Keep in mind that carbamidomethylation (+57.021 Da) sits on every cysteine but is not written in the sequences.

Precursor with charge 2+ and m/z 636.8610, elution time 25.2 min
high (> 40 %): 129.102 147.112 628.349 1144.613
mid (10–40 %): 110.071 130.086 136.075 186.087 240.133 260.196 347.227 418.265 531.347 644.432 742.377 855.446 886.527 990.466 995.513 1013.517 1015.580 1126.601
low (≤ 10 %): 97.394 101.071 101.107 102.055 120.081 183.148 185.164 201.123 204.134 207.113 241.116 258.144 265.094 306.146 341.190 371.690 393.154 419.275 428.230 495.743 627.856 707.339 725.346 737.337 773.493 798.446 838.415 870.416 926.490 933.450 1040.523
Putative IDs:
  KEENQLIASLK (confidence 99%)
Modified residues: none; Chemical formula: C55H97N15O19; Precursor mass error: -0.8 ppm; Matched intensity: 80%; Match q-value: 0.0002
Identified fragments: {"imm. Q": 101.071, "a1": 101.107, "imm. E": 102.055, "y1-18": 129.102, "y1-17": 130.086, "y1": 147.112, "int(SL)": 201.123, "b2-18": 240.133, "b2-17": 241.116, "b2": 258.144, "y2": 260.196, "b5-18^2+": 306.146, "y3": 347.227, "b6^2+": 371.690, "y4": 418.265, "b7^2+": 428.230, "y5": 531.347, "p-18^2+": 627.856, "p-17^2+": 628.349, "y6": 644.432, "b6-17": 725.346, "b6": 742.377, "b7-17": 838.415, "b7": 855.446, "y8": 886.527, "b8": 926.490, "b9-18": 995.513, "b9": 1013.517, "y9": 1015.580, "b10": 1126.601, "y10": 1144.613}

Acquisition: Recorded for this sample: material: salivary glands (mature females); extract: soluble protein, trypsin digest. Digestion of the proteins employed trypsin. MS/MS acquired on Q Exactive Plus.